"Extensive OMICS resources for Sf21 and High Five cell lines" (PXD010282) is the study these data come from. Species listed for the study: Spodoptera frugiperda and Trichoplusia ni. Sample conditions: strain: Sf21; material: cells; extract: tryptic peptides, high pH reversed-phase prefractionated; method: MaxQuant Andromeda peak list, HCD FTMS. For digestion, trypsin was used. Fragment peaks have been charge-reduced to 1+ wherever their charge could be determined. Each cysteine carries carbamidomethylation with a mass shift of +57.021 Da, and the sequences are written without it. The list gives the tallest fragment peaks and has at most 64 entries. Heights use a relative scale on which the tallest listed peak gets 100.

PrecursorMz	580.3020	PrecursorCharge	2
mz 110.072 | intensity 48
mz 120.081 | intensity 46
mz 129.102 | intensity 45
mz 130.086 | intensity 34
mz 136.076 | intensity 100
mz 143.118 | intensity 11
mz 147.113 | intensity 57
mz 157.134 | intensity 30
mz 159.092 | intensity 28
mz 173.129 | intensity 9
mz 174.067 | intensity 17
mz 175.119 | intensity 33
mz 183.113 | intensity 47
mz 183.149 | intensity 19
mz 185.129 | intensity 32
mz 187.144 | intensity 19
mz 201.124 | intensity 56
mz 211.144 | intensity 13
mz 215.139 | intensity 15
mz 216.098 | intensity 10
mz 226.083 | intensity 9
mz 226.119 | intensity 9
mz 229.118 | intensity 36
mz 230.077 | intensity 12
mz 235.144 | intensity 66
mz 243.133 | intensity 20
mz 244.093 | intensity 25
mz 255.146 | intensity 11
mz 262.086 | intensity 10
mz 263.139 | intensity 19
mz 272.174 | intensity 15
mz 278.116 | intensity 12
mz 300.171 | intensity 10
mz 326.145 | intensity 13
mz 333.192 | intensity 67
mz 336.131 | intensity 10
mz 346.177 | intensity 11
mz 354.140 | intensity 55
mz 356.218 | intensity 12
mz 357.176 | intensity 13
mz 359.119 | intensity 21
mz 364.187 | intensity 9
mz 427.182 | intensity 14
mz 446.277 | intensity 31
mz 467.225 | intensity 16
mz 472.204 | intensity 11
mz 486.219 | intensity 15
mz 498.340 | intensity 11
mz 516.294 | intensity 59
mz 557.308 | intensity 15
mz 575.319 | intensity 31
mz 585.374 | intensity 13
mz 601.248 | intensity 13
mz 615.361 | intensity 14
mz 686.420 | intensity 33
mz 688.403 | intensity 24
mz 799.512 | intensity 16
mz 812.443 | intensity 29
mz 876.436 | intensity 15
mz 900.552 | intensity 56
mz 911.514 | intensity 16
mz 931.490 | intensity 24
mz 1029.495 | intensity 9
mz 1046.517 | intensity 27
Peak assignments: 129.102: y1-18 | 130.086: y1-17 | 147.113: y1 | 159.092: immonium W | 201.124: a2 | 229.118: b2 | 333.192: y2 | 356.218: int. IEL | 357.176: int. NEI | 359.119: int. DNE | 446.277: y3 | 472.204: b4 | 486.219: int. NEIE | 557.308: y4-18 | 575.319: y4 | 688.403: y5 | 931.490: y7 | 1029.495: y8-17 | 1046.517: y8
Best candidate: LDNEIELWK (confidence 0.99)
Theoretical neutral mass: 1158.5921 Da; Precursor error: -2.3 ppm; Bonds covered: 7 of 8; From protein: Protein lava lamp-like (LOC118263635, A0A9R0CWJ0); Taxon: Spodoptera frugiperda; Residues the ladder does not order: N3-E4